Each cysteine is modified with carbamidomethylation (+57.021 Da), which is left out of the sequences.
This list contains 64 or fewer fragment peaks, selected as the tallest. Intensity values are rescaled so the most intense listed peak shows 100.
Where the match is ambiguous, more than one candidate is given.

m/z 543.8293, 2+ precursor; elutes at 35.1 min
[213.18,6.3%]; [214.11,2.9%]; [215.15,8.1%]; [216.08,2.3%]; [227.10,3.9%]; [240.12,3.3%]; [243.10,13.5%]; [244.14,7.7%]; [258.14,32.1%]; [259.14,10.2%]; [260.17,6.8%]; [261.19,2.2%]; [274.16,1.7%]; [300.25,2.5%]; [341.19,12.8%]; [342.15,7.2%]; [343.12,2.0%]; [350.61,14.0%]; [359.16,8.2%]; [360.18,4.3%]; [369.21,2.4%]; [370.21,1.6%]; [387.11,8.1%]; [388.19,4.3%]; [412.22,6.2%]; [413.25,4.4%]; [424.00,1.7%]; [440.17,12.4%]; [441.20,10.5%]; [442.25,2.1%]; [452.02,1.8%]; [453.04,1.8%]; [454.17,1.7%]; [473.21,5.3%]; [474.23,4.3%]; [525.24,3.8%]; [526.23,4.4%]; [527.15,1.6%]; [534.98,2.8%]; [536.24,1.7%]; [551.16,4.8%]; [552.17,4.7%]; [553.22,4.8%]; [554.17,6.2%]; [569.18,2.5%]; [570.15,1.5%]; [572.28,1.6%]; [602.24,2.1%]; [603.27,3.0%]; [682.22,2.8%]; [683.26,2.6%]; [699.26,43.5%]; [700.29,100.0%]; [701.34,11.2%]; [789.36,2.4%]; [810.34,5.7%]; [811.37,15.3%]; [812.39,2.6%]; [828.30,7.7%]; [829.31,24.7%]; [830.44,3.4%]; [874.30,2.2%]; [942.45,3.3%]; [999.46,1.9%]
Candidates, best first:
#1 SGLEAIKQIK - 99%
PTMs: none
Theoretical neutral mass: 1085.6445 Da
Backbone bonds with an ion: 4 of 9
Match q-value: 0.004
Assigned peaks: b3-H2O = 240.12, y2-NH3 = 243.10, b3 = 258.14, y6^2 or b7^2 = 350.61, a4 = 359.16, b4-H2O = 369.21, b4 = 387.11, b5-H2O = 440.17, b6-H2O = 553.22, b7 = 699.26, y6 = 700.29, y6+i = 701.34, b8-NH3 = 810.34, y7-H2O = 811.37, y7 = 829.31, y7+i = 830.44, y8 = 942.45

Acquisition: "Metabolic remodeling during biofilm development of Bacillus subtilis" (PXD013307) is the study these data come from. The origin of the sample is Bacillus subtilis subsp. subtilis NCIB 3610 = ATCC 6051 = DSM 10. Sample conditions: strain: NCIB 3610; material: pellicle biofilm cells; time: 32 h. Digestion protease: trypsin. Fragmentation | HCD. Fragments were measured at unit resolution, so match them within 0.5 m/z.